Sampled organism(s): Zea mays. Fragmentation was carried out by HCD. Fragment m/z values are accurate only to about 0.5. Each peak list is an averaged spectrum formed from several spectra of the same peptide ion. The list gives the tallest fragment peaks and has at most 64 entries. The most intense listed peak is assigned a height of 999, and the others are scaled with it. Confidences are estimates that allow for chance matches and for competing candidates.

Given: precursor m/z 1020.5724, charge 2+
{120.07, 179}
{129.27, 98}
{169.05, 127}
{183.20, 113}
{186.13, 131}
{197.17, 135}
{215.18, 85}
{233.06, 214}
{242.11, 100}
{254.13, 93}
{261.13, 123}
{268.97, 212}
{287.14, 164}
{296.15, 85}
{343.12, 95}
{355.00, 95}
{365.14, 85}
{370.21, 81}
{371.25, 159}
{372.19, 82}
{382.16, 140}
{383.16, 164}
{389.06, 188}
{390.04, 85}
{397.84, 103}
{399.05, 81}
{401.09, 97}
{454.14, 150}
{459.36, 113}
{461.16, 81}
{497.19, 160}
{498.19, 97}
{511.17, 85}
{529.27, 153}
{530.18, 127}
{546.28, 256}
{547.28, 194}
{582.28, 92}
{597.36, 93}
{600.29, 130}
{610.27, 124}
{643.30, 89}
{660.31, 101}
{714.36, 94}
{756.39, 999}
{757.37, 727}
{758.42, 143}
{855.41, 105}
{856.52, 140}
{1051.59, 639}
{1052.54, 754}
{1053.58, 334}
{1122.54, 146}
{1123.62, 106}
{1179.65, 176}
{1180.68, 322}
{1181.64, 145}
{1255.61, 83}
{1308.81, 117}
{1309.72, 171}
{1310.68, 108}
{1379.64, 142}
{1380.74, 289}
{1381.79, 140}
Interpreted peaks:
mz,ion
233.06,a2
242.11,y2-H2O
261.13,b2
370.21,y3-H2O
459.36,y4
529.27,y5-NH3
546.28,y5
643.30,b6-H2O
714.36,b7-H2O
756.39,y7
855.41,y8
1051.59,y10
1122.54,y11
1123.62,y11 isotope
1179.65,y12
1308.81,y13
1379.64,y14
Best match: FIQ(deam)GTIAEGAPVVPISAQLK
Certainty: fairly confident
Not ruled out: FIQGTIAEGAPVVPISAQ(deam)LK (doubtful)
The fragments leave the site open.
PTMs: deamidation on Q3; Chemical formula: C94H154N22O28; Calculated mass: 2039.1303 Da; Intensity explained: 33%; Cleavages seen: 10 of 19; Order not fixed by the main ion series: F1-I2, Q3-I6, P11-V12, P14-I15, A17-K20